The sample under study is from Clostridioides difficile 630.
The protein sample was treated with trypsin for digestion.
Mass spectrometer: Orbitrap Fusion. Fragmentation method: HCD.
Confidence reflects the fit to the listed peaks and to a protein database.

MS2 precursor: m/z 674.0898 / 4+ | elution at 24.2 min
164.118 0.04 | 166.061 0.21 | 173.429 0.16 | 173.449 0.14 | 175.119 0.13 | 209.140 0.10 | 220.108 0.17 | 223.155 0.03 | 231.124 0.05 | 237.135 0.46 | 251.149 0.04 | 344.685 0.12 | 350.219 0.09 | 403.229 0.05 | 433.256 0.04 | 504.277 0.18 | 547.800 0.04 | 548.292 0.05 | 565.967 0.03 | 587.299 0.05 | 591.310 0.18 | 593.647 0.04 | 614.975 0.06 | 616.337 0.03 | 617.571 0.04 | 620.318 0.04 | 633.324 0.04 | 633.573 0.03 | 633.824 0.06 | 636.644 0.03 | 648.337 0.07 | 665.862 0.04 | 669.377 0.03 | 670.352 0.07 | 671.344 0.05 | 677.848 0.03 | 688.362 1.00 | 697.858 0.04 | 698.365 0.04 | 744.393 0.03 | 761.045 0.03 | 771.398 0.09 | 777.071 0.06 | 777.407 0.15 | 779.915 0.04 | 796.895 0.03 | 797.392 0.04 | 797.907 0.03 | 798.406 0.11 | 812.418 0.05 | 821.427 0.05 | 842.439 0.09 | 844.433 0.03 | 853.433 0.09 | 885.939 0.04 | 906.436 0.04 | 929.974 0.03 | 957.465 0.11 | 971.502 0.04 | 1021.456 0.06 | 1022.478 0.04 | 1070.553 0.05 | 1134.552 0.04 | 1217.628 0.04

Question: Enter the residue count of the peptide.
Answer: Number of residues: 22.

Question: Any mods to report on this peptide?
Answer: Yes. The peptide carries the following: oxidation on M9 and oxidation on M16.

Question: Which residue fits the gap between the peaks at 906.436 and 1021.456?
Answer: The gap is 115.020, which matches aspartate (D), residue mass 115.027.

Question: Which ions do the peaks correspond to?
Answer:
  175.12 y_1
  403.23 y_3
  504.28 y_4
  591.31 y_5
  688.36 y_6
  344.69 y_6++
  906.44 y_8
  1021.46 y_9
  1134.55 y_10
  237.14 b_2
  350.22 b_3
  669.38 b_5
  929.97 b_15++
  620.32 b_15+++
  797.39 b_20+++
  670.35 y_6-H2O
  842.44 y_8-CH4SO
  957.47 y_9-CH4SO
  1070.55 y_10-CH4SO
  697.86 b_11-H2O++
  771.40 b_12-H2O++
  885.94 b_14-NH3++
  209.14 a_2
  223.16 int. HL-CO
  251.15 int. HL
  433.26 int. LYR
  698.37 b_11-H2O++ iso1

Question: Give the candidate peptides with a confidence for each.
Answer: VHLYRPFSM[+15.9949]KHFLDAM[+15.9949]PSTVER [0.99]

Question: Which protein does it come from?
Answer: Pyruvate:ferredoxin oxidoreductase (pfo, Q183B6), residues 302 to 323.